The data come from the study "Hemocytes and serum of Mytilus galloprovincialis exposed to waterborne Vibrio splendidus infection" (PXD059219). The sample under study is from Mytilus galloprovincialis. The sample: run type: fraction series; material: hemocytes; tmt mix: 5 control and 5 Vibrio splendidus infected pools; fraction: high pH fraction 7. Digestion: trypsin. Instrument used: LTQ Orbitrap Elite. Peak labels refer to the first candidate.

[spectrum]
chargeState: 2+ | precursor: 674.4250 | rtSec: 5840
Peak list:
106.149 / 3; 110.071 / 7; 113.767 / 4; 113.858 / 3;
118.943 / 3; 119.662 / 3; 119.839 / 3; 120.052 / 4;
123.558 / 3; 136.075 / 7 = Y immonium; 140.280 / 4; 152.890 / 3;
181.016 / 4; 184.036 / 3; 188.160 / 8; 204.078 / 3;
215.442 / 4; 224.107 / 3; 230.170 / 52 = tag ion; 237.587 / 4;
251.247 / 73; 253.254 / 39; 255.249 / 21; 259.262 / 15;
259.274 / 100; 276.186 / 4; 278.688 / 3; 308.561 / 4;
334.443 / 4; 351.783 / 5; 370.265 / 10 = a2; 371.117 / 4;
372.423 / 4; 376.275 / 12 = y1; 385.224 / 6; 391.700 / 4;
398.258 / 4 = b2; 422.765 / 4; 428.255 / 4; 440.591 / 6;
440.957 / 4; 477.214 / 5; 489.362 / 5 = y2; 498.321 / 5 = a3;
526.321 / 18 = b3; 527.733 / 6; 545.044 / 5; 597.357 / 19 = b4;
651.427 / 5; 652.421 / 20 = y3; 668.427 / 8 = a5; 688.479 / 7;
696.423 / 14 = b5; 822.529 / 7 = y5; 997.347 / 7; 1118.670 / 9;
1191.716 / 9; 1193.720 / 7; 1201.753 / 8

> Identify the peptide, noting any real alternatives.
[+229.1629]-PAQAVYLK[+229.1629] [confident, 99%]